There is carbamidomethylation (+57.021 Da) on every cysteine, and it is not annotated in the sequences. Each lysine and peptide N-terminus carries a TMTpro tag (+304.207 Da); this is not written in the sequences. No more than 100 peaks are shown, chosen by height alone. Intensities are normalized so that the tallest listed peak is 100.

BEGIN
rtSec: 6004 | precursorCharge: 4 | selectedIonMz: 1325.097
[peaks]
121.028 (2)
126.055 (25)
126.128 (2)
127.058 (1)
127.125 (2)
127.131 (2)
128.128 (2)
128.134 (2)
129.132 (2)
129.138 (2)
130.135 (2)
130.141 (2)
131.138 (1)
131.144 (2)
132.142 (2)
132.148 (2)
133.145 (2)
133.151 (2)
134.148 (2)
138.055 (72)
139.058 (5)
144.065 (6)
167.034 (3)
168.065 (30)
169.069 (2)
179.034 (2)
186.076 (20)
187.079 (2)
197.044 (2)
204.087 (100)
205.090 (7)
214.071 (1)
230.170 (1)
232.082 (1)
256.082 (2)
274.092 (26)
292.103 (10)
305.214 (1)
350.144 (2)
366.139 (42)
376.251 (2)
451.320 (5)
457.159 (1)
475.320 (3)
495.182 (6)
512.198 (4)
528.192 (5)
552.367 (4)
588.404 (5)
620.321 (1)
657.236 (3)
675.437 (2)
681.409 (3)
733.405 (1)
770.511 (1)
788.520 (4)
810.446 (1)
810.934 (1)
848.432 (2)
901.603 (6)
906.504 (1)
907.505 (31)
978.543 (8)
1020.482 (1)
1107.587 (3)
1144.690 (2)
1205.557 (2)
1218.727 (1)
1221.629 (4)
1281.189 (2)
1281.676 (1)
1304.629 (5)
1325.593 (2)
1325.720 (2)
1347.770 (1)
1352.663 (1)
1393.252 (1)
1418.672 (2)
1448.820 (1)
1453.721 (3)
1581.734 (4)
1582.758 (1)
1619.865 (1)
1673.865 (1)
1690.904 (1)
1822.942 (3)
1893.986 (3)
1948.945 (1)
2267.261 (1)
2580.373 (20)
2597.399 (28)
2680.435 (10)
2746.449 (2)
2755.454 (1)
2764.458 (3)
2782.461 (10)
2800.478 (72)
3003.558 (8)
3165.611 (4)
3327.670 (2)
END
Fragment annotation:
* 451.32 = y1 +K
* 552.37 = y2 +T
* 681.41 = y3 +E
* 810.45 = y4 +E
* 907.51 = y5 +P
* 978.54 = y6 +A
* 1107.59 = y7 +E
* 1221.63 = y8 +N
* 1352.66 = y9 +M
* 1453.72 = y10 +T
* 376.25 = b1 +A
* 475.32 = b2 +V
* 588.40 = b3 +I
* 675.44 = b4 +S
* 788.52 = b5 +L
* 901.60 = b6 +L
* 1144.69 = b8 +NE
* 1619.87 = b12
* 1690.90 = b13 +A
* 138.06 = HexNAc fragment oxonium
* 144.07 = HexNAc fragment oxonium
* 168.07 = HexNAc-2H2O oxonium
* 186.08 = HexNAc-H2O oxonium
* 204.09 = HexNAc oxonium
* 274.09 = NeuAc-H2O oxonium
* 292.10 = NeuAc oxonium
* 366.14 = HexHexNAc oxonium
* 512.20 = HexHexNAcFuc oxonium
* 528.19 = Hex2HexNAc oxonium
* 657.24 = HexHexNAcNeuAc oxonium
* 2597.40 = Y0
* 2800.48 = Y1
* 3003.56 = Y2
* 3165.61 = Y3
* 3327.67 = Y4
* 305.21 = tag ion
* 126.13 = reporter ion
* 127.13 = reporter ion
* 127.13 = reporter ion
* 128.13 = reporter ion
* 128.13 = reporter ion
* 129.13 = reporter ion
* 129.14 = reporter ion
* 130.14 = reporter ion
* 130.14 = reporter ion
* 131.14 = reporter ion
* 131.14 = reporter ion
* 132.14 = reporter ion
* 132.15 = reporter ion
* 133.15 = reporter ion
* 133.15 = reporter ion
* 134.15 = reporter ion
* 139.06 = HexNAc fragment oxonium iso1
* 169.07 = HexNAc-2H2O oxonium iso1
* 187.08 = HexNAc-H2O oxonium iso1
* 205.09 = HexNAc oxonium iso1
Candidate: AVISLLNETMNEAPEETK carrying about 2700 Da of N-glycan of unsettled composition
Est. probability: 90%
Observed mass: 5296.359 Da

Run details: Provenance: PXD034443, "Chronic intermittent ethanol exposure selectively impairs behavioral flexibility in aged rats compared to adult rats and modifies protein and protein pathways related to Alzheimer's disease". Taxon: Rattus norvegicus. Sample details: material: hippocampus; time: young adult (8 weeks old at start); tmt mix: ethanol gavage and water gavage rats; fraction: 19. Peptides were generated by digestion with trypsin. Tandem mass spectra were obtained on Q Exactive HF.